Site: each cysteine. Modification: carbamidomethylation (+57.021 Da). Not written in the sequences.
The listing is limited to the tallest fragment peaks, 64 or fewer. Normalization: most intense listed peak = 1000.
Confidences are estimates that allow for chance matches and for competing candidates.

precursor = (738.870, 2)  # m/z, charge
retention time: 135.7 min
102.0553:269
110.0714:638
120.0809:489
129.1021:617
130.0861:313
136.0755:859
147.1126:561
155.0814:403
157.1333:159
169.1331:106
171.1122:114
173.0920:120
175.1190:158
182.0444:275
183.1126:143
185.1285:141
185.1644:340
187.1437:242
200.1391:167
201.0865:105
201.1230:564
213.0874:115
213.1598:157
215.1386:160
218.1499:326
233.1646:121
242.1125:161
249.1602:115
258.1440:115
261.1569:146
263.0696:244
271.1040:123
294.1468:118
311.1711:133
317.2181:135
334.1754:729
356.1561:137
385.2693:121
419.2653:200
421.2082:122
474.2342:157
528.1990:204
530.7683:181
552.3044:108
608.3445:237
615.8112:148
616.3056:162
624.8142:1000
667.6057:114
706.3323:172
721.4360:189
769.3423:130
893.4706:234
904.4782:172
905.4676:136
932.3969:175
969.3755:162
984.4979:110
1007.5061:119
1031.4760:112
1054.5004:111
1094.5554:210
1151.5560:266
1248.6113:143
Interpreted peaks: 624.8142 -> y13++, 136.0755 -> Imm-Y, 334.1754 -> AYV internal, 129.1021 -> y1-H2O, 201.1230 -> a2, 147.1126 -> y1, 218.1499 -> y2, 130.0861 -> y1-NH3, 102.0553 -> a1, 1151.5560 -> y12, 608.3445 -> y6, 893.4706 -> y9, 1094.5554 -> y11, 721.4360 -> y7, 200.1391 -> y2-H2O, 616.3056 -> y13-NH3++, 242.1125 -> PGS internal, 615.8112 -> y13-H2O++, 1248.6113 -> y13, 356.1561 -> PGSN internal, 317.2181 -> y3, 1007.5061 -> y10
Suggested sequence: EVPGSNGDIGAYVAK
Assignment confidence: 99%
Could also be: none in contention
PTMs: none | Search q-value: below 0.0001 | From protein: Protein piccolo isoform X1 (pcloa, A0AC58J9N3) | Organism: Danio rerio | Measured neutral mass: 1475.725 Da | Residues whose order the peaks leave open: E1-V2, G7-D8, G10-Y12

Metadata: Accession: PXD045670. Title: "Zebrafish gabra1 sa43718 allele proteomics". Source species: Danio rerio. Conditions of this sample: material: whole brain homogenate. The sample was digested using trypsin. The data come from Q Exactive.